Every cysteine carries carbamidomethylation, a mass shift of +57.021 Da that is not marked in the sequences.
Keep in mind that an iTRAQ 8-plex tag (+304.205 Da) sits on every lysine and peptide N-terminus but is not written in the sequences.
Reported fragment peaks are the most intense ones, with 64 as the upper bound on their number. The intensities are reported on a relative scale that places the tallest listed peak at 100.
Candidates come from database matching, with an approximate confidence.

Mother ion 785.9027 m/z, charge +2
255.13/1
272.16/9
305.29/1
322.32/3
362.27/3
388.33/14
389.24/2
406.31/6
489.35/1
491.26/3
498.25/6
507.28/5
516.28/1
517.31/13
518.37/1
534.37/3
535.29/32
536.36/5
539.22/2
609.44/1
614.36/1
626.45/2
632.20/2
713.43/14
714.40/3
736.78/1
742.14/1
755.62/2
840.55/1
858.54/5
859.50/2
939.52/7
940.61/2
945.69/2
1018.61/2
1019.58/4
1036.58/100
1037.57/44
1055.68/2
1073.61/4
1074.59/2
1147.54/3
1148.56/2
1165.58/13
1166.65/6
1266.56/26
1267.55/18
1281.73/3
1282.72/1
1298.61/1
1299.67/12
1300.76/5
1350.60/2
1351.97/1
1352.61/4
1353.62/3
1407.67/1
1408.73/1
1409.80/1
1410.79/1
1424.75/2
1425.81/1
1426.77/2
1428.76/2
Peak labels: y2 272.16, b1 406.31, y4 498.25, a2 507.28, b2-H2O 517.31, b2-H2O M+1 518.37, b2 535.29, b2 M+1 536.36, y6 713.43, y6 M+1 714.40, b5 858.54, b5 M+1 859.50, y8 939.52, y8 M+1 940.61, y9-H2O 1018.61, y9-NH3 1019.58, y9 1036.58, y9 M+1 1037.57, b7 1073.61, b7 M+1 1074.59, y10-H2O 1147.54, y10 1165.58, y10 M+1 1166.65, b9-H2O 1281.73, b9 1299.67, b9 M+1 1300.76
Plausible peptides:
1) TEPPESQPEPR, 99%
Molecular formula: C60[13C]7H107N18[15N]O24
Theoretical neutral mass: 1569.7942 Da
Bonds covered: 6 of 10
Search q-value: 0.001
Protein: Zinc finger protein 512 (Zfp512, A0A8I6A0X6)
Location: 514-524

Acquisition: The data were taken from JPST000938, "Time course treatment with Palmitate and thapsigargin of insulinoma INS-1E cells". Species sampled: Rattus rattus. Sample details: material: INS-1E insulinoma cells; strain: INS-1E. Protein digestion was performed with trypsin. Spectra were recorded on LTQ Orbitrap Velos using CID fragmentation. Low-resolution MS/MS; allow 0.5 m/z on fragment masses.